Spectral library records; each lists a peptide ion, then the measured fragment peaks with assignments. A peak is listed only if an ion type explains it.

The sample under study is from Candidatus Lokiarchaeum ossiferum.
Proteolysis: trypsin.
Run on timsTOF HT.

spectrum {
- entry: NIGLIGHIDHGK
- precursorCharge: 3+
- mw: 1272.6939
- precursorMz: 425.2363
| n | Product m/z | rel_int | Ion |
| ---: | ---: | ---: | ---: |
| 1 | 341.191 | 67 | y3 |
| 2 | 353.683 | 105 | y6 2+ |
| 3 | 366.177 | 84 | internal HID |
| 4 | 429.730 | 105 | y8-H2O 2+ |
| 5 | 438.741 | 260 | y8 2+ |
| 6 | 439.239 | 273 | y8 2+ M+1 |
| 7 | 456.217 | 125 | y4 |
| 8 | 495.281 | 255 | y9 2+ |
| 9 | 523.792 | 999 | y10 2+ |
| 10 | 569.301 | 100 | y5 |
| 11 | 706.358 | 150 | y6 |
| 12 | 763.385 | 699 | y7 |
}
Confidence in the match: 99%